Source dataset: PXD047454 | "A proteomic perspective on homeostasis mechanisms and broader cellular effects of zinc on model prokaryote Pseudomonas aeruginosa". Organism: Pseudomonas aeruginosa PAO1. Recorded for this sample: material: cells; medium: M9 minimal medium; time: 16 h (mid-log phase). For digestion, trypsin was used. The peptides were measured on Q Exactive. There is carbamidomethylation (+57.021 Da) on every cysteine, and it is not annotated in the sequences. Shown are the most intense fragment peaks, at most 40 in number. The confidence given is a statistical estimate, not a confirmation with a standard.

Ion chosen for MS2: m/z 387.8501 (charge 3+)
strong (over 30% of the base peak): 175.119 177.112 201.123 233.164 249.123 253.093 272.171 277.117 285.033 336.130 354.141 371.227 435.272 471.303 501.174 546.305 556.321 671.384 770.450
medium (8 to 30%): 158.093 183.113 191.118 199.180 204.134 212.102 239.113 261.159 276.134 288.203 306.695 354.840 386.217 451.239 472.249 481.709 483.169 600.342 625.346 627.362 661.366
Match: DHTM[+15.9949]PEFLR
How sure: almost certain
Other candidates: nothing close
Molecular formula: C50H76N14O16S; Calculated monoisotopic mass: 1160.5284 Da; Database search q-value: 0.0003; Source protein: Arginine/ornithine antiporter (arcD, P18275); Species: Pseudomonas aeruginosa; Stretches of unproven order: D1-H2, P5-E6
Labelled peaks: 175.12: y1 | 435.27: y3 | 546.31: y4-H2O | 253.09: b2 | 354.14: b3 | 233.16: internal FL-CO | 336.13: b3-H2O | 277.12: internal EF | 249.12: internal EF-CO | 501.17: b4 | 261.16: internal FL | 239.11: internal HT | 483.17: b4-H2O | 158.09: y1-NH3 | 288.20: y2 | 661.37: y5